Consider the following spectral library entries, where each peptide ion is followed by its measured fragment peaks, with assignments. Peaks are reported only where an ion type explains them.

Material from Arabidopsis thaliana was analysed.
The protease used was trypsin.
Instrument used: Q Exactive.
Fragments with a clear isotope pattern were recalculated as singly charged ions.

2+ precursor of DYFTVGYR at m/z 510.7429
120.080 (228) "imm. F"
136.075 (185) "imm. Y"
175.119 (66) "y1"
251.102 (1000) "a2"
279.096 (229) "b2"
362.691 (31) "y6-H2O^2"
395.202 (320) "y3"
494.271 (322) "y4"
595.317 (702) "y5"
724.376 (54) "y6-H2O"
742.386 (943) "y6"
Confidence: almost certain

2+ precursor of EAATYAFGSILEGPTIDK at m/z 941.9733
136.075 (88) "imm. Y"
201.086 (71) "b2"
237.121 (81) "internal-TY-CO"
262.138 (112) "y2"
265.116 (110) "internal-TY"
355.159 (213) "b4-H2O"
518.224 (157) "b5-H2O"
573.320 (179) "y5"
589.259 (214) "b6-H2O"
630.341 (455) "y6"
759.384 (451) "y7"
872.466 (392) "y8"
985.558 (173) "y9"
1129.604 (1000) "y11"
1276.673 (609) "y12"
1347.707 (520) "y13"
1510.774 (111) "y14"
Confidence: almost certain

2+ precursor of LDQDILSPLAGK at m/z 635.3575
129.101 (82) "y1-H2O"
185.091 (92) "internal-SP"
201.122 (75) "a2"
229.117 (138) "b2"
244.091 (211) "internal-DQ"
275.170 (217) "y3"
357.174 (253) "b3"
359.117 (160) "internal-DQD"
472.201 (352) "b4"
485.304 (676) "y5"
512.292 (285) "y10-H2O^2"
572.336 (1000) "y6"
685.419 (824) "y7"
768.367 (123) "b7-NH3"
798.501 (251) "y8"
913.534 (161) "y9"
Confidence: almost certain